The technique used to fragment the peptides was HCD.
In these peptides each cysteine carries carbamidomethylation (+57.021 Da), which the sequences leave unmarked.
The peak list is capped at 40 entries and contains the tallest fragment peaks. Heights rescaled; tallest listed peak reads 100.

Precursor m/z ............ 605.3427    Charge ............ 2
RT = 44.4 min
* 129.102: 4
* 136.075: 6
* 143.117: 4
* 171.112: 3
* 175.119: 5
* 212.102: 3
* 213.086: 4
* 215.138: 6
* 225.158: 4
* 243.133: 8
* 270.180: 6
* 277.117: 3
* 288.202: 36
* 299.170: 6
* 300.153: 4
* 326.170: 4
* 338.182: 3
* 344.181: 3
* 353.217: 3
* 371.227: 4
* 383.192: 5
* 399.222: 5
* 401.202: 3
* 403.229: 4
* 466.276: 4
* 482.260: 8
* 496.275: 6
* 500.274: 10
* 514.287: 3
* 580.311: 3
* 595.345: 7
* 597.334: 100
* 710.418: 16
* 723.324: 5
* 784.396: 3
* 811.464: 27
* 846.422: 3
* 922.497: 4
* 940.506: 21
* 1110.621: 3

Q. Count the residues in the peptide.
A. Peptide length = 11 residues.

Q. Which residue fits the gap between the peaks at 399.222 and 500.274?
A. That is a gap of 101.052, so it matches threonine (T) (residue mass 101.048).

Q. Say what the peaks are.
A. a2 (129.102); GI-CO internal (143.117); GI internal (171.112); y1 (175.119); PD internal (213.086); TL internal (215.138); IE internal (243.133); b3 (270.180); y2 (288.202); y5 2+ (299.170); GIE internal (300.153); PDL internal (326.170); IET internal (344.181); a4 (371.227); b4 (399.222); GIET internal (401.202); y3 (403.229); b5-H2O (482.260); b5 (500.274); y5-NH3 (580.311); b6-H2O (595.345); y5 (597.334); y7 (811.464); y8 (940.506); y10 (1110.621)

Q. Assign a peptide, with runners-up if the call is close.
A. VGIETLPPDLR
Probability: 0.99
Not ruled out: -

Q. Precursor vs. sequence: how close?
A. Taking 605.3455 as the calculated m/z, the error equals -4.7 ppm.